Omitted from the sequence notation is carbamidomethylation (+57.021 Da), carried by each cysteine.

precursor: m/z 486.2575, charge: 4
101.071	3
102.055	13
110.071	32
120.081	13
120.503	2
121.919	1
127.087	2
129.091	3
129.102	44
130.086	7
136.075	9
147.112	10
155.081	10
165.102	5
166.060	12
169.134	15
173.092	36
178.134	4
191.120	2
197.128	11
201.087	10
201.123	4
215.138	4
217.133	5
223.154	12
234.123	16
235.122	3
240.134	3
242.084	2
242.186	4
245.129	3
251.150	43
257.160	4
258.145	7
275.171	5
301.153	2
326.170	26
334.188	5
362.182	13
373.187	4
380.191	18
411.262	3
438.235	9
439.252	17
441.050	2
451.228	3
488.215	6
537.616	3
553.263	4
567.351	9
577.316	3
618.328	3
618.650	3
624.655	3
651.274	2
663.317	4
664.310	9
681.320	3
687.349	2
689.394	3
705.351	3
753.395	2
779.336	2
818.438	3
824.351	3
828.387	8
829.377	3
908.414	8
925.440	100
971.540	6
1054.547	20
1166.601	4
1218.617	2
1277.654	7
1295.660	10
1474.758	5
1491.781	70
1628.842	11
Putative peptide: AELHPVELKPFQDYQK (0.99)
Formula: C90H136N22O26; Calculated monoisotopic mass: 1940.9996 Da; Error: +0.7 ppm; Cleavages seen: 11 of 15; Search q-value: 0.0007
Ions assigned:
| m/z | ion |
|---|---|
| 101.071 | imm(Q) |
| 102.055 | imm(E) |
| 110.071 | imm(H) |
| 120.081 | imm(F) |
| 129.102 | y(1)-H2O |
| 130.086 | y(1)-NH3 |
| 136.075 | imm(Y) |
| 147.112 | y(1) |
| 169.134 | int PV-CO |
| 173.092 | a(2) |
| 197.128 | int PV |
| 201.087 | b(2) |
| 217.133 | int PF-CO |
| 223.154 | int LH-CO |
| 242.186 | int LK |
| 245.129 | int PF |
| 251.150 | int LH |
| 257.160 | y(2)-H2O |
| 258.145 | y(2)-NH3 |
| 275.171 | y(2) |
| 326.170 | int PVE |
| 334.188 | int HPV |
| 362.182 | int ELH-H2O |
| 373.187 | int PFQ |
| 380.191 | int ELH |
| 438.235 | y(3) |
| 439.252 | int PVEL |
| 451.228 | b(4) |
| 488.215 | int PFQD |
| 553.263 | y(4) |
| 567.351 | int PVELK |
| 651.274 | int PFQDY |
| 681.320 | y(5) |
| 779.336 | int PFQDYQ |
| 828.387 | y(6) |
| 908.414 | y(7)-NH3 |
| 925.440 | y(7) |
| 1277.654 | y(10)-H2O |
| 1295.660 | y(10) |
| 1474.758 | y(12)-NH3 |
| 1491.781 | y(12) |
| 1628.842 | y(13) |

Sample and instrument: Digestion enzyme: trypsin. The peptides were measured on Orbitrap Fusion Lumos.